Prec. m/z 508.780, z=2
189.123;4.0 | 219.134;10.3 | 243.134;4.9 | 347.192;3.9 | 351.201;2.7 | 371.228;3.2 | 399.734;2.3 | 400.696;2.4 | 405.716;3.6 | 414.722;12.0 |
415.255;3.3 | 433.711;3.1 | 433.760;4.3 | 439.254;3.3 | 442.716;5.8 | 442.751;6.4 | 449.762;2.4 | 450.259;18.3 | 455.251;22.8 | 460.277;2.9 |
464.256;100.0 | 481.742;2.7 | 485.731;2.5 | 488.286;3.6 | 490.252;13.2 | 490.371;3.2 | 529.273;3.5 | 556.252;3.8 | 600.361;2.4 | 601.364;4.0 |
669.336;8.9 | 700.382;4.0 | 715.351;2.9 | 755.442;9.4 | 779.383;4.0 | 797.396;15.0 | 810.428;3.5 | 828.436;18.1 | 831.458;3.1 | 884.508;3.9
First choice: ERSGVWLVA 0.99
Chemical formula: C46H73N13O13
Share of listed intensity explained: 52%
Cleavages seen: 4 of 8
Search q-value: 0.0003
Protein: Mediator of RNA polymerase II transcription subunit 12 (MED12, Q93074)
Protein positions: 1421-1429
Taxon: Homo sapiens
Stretches of unproven order: E1-V5
Fragment annotation:
189.123 y2+
488.286 y4+
529.273 b5+
715.351 b6+
828.436 b7+
414.722 b7++
464.256 b8++
810.428 b7-H2O+
405.716 b7-H2O++
455.251 b8-H2O++
Probable co-eluting peptide: EHFAALQSL [z=2] - y2+ 219.134, y3+ 347.192, y4+ 460.277, b5+ 556.252, b6+ 669.336, b7+ 797.396

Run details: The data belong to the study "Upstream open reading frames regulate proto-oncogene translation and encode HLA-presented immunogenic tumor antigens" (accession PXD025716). This sample is of Homo sapiens origin. The sample: material: CD34-enriched hematopoietic progenitor cells from mobilized blood; clinical group: benign (no hematological malignancy); extract: HLA class I peptides (W6/32 immunoaffinity); method: nano-LC-MS/MS, Orbitrap Fusion Lumos, CID, positive. There was no protease digestion in this experiment. Fragmented using CID.